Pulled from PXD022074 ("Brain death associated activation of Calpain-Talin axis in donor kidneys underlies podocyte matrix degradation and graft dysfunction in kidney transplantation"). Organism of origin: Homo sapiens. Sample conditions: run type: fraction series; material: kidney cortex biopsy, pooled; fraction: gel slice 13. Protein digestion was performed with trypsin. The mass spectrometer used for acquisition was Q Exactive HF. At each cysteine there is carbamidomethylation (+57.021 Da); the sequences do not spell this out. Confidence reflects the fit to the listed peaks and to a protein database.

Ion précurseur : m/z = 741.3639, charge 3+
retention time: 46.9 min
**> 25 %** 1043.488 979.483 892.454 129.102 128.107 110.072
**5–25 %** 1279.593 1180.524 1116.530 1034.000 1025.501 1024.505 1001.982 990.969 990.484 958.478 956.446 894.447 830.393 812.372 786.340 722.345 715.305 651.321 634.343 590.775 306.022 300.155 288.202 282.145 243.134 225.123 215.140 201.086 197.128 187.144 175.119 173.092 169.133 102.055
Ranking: {"[Acetyl]-ISGASEKDIVHSGLAYTM[Oxidation]ER": 0.90}
PTMs: acetylation on the N-terminus and oxidation on M18; Intensity explained: 73%; Bond coverage: 11 of 19; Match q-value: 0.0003; From protein: Glutamate dehydrogenase 1, mitochondrial (GLUD1, P00367); Location: 497-516; Organism: Homo sapiens; Residues the ladder does not order: A4-D8, G13-L14, Y16-E19
Labelled peaks: immonium E 102.06, immonium H 110.07, a1 128.11, y1 175.12, a2 215.14, b2-H2O 225.12, b2 243.13, b3-H2O 282.15, b3 300.16, y10++ 590.78, y5 715.31, y6-CH4SO 722.35, y6 786.34, b8-H2O 812.37, b8 830.39, y8-CH4SO 892.45, y8 956.45, y18-CH4SO++ 958.48, y9-CH4SO 979.48, y18++ 990.48, b19++ 1024.51, b10-NH3 1025.50, y19++ 1034.00, y9 1043.49, y10 1180.52, y11 1279.59